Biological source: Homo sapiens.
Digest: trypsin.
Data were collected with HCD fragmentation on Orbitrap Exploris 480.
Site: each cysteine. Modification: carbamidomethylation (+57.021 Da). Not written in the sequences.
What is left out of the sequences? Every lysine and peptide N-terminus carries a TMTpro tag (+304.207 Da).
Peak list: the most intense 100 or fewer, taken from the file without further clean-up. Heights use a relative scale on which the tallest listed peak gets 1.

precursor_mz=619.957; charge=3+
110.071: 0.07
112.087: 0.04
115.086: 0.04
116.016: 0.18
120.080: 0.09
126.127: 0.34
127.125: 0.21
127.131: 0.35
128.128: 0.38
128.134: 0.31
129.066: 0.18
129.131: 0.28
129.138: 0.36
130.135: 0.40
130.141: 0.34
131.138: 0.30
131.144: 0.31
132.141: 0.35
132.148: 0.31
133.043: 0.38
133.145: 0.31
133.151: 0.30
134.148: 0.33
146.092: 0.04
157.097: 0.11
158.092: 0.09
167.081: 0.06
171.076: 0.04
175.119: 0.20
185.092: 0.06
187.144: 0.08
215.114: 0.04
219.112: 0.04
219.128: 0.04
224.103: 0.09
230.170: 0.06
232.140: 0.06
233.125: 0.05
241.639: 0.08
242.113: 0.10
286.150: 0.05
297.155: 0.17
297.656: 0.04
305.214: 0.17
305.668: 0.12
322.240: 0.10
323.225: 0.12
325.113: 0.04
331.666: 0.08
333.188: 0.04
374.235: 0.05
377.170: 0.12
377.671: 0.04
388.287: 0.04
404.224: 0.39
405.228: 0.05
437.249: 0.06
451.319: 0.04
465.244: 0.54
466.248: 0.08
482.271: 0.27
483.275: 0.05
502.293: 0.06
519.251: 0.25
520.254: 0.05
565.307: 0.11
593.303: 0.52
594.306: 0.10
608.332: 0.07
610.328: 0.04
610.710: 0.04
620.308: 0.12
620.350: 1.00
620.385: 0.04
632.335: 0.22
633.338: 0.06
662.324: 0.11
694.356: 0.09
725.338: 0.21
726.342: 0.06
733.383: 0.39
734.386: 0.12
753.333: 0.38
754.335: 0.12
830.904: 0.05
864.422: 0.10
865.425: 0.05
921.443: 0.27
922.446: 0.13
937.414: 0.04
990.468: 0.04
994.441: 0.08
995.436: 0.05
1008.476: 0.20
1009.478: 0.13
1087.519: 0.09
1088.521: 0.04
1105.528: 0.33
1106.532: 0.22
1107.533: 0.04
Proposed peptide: CQCPSGMTLDATGR [confident, 99%]
Elemental formula: C67[13C]7H125N21[15N]2O26S3
Calculated monoisotopic mass: 1856.8504 Da
Cleavages seen: 13 of 13
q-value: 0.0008
Source protein: Fibrillin-1 (FBN1, P35555)
Measured neutral mass: 1856.849 Da
Residues the ladder does not order: none
Peak identities:
| m/z | ion |
|---|---|
| 175.119 | y1 |
| 232.140 | y2 |
| 333.188 | y3 |
| 404.224 | y4 |
| 519.251 | y5 |
| 632.335 | y6 |
| 733.383 | y7 |
| 864.422 | y8 |
| 921.443 | y9 |
| 1008.476 | y10 |
| 1105.528 | y11 |
| 465.244 | b1 |
| 593.303 | b2 |
| 753.333 | b3 |
| 937.414 | b5 |
| 994.441 | b6 |
| 158.092 | y1-NH3 |
| 215.114 | y2-NH3 |
| 990.468 | y10-H2O |
| 1087.519 | y11-H2O |
| 437.249 | a1 |
| 565.307 | a2 |
| 725.338 | a3 |
| 157.097 | internal PS-CO |
| 167.081 | internal PS-H2O |
| 185.092 | internal PS |
| 224.103 | internal PSG-H2O |
| 242.113 | internal PSG |
| 112.087 | imm R-NH3 |
| 133.043 | imm C(cam) |
| 305.214 | tag ion |
| 126.127 | tag reporter |
| 127.125 | tag reporter |
| 127.131 | tag reporter |
| 128.128 | tag reporter |
| 128.134 | tag reporter |
| 129.131 | tag reporter |
| 129.138 | tag reporter |
| 130.135 | tag reporter |
| 130.141 | tag reporter |
| 131.138 | tag reporter |
| 131.144 | tag reporter |
| 132.141 | tag reporter |
| 132.148 | tag reporter |
| 133.145 | tag reporter |
| 133.151 | tag reporter |
| 134.148 | tag reporter |
| 405.228 | y4 13C |
| 466.248 | b1 13C |
| 520.254 | y5 13C |
| 594.306 | b2 13C |
| 633.338 | y6 13C |
| 726.342 | a3 13C |
| 734.386 | y7 13C |
| 754.335 | b3 13C |
| 865.425 | y8 13C |
| 922.446 | y9 13C |
| 995.436 | b6 13C |
| 1009.478 | y10 13C |
| 1088.521 | y11-H2O 13C |
| 1106.532 | y11 13C |
| 1107.533 | y11 13C2 |